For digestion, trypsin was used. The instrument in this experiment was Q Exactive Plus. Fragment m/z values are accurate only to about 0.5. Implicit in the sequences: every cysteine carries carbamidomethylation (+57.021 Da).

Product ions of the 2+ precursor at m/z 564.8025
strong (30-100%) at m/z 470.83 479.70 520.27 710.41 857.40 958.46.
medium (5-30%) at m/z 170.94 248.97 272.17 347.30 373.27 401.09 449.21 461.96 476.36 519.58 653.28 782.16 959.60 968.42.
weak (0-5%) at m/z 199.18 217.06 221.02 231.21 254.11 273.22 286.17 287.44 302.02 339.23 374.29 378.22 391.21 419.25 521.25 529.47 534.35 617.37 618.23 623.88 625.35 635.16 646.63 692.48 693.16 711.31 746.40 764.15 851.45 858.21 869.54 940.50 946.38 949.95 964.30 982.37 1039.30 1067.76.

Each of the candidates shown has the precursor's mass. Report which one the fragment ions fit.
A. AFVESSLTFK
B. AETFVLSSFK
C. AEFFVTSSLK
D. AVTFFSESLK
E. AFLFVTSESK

D, i.e. AVTFFSESLK.

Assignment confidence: very strong, 99%
Matched peaks: y8 = 958.46 | y6 = 710.41 | y7 = 857.40 | y8-H2O 2+ = 470.83 | y9-H2O 2+ = 520.27 | y8 2+ = 479.70 | b4-H2O = 401.09 | y4 = 476.36 | y3 = 347.30 | b3 = 272.17 | b2 = 170.94 | b7 = 782.16 | b6 = 653.28 | y8 M+1 = 959.60 | y9 2+ = 529.47 | y8-H2O = 940.50 | b9 = 982.37 | b6-H2O = 635.16 | y6-H2O = 692.48 | y6 M+1 = 711.31 | b8-H2O = 851.45 | a4 = 391.21 | b4 = 419.25 | y7 M+1 = 858.21 | b3-H2O = 254.11